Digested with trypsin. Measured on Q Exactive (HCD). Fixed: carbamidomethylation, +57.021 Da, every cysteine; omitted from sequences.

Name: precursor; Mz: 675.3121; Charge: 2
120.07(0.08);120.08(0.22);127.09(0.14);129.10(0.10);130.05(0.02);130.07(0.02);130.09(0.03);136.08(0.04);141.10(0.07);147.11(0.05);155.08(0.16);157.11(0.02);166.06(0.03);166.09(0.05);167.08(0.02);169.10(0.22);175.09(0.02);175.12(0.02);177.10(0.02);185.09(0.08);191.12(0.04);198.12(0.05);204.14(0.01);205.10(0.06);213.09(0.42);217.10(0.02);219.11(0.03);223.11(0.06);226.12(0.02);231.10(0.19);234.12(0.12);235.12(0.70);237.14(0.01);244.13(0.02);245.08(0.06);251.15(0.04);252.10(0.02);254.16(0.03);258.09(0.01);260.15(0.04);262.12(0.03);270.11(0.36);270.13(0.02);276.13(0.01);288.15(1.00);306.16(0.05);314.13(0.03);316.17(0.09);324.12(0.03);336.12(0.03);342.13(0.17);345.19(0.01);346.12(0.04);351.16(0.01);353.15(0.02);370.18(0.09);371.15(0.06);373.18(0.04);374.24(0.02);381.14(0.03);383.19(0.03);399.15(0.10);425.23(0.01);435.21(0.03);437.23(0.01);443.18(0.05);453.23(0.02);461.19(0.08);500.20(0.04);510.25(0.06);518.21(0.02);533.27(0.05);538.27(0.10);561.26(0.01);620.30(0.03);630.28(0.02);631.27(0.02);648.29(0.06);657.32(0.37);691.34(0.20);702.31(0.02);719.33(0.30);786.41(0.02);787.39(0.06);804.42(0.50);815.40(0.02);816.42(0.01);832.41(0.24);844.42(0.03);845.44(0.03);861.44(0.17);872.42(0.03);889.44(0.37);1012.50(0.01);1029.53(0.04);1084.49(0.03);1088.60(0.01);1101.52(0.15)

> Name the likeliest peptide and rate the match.
RPCFSALGPDET (confidence 0.99)

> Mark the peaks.
120.07 [y1], 120.08 [F immonium], 231.10 [y2-H2O], 237.14 [b2-NH3], 254.16 [b2], 270.11 [internal GPD], 324.12 [internal PDE-H2O], 342.13 [internal PDE], 346.12 [y3-H2O], 351.16 [b6-H2O²⁺], 383.19 [internal LGPD], 399.15 [internal GPDE], 443.18 [y4-H2O], 461.19 [y4], 500.20 [y5-H2O], 518.21 [y5], 533.27 [a4], 561.26 [b4], 620.30 [a5], 630.28 [b5-H2O], 631.27 [b5-NH3], 648.29 [b5], 691.34 [a6], 702.31 [b6-NH3], 719.33 [b6], 804.42 [a7], 815.40 [b7-NH3], 832.41 [b7], 861.44 [a8], 872.42 [b8-NH3], 889.44 [b8], 1084.49 [b10-NH3], 1101.52 [b10]

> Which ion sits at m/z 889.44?
m/z 889.44 is identified as b8, representing the first 8 residues (RPCFSALG), charge 1+.